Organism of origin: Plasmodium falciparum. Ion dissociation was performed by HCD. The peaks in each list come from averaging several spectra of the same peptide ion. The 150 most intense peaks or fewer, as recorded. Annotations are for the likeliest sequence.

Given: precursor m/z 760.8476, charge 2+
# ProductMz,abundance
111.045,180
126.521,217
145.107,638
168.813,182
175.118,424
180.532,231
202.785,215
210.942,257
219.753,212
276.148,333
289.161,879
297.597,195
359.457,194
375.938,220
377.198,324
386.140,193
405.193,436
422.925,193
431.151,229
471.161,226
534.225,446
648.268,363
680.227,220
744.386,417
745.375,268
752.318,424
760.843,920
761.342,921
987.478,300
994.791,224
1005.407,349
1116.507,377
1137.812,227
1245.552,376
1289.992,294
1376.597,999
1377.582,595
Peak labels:
* 175.118 = y1
* 289.161 = y2
* 744.386 = y6
* 987.478 = y8
* 1116.507 = y9
* 1245.552 = y10
* 276.148 = b1
* 405.193 = b2
* 534.225 = b3
* 648.268 = b4
* 1005.407 = b7
* 377.198 = a2
* 752.318 = precursor-NH3++
* 760.843 = precursor++
* 145.107 = intact tag
* 761.342 = precursor++ isotope
Call: (itraq4)-MEENENNINNR
Est. probability: 99%
Modifications: an iTRAQ 4-plex tag on the N-terminus | Calculated monoisotopic mass: 1519.6807 Da | Share of listed intensity explained: 58%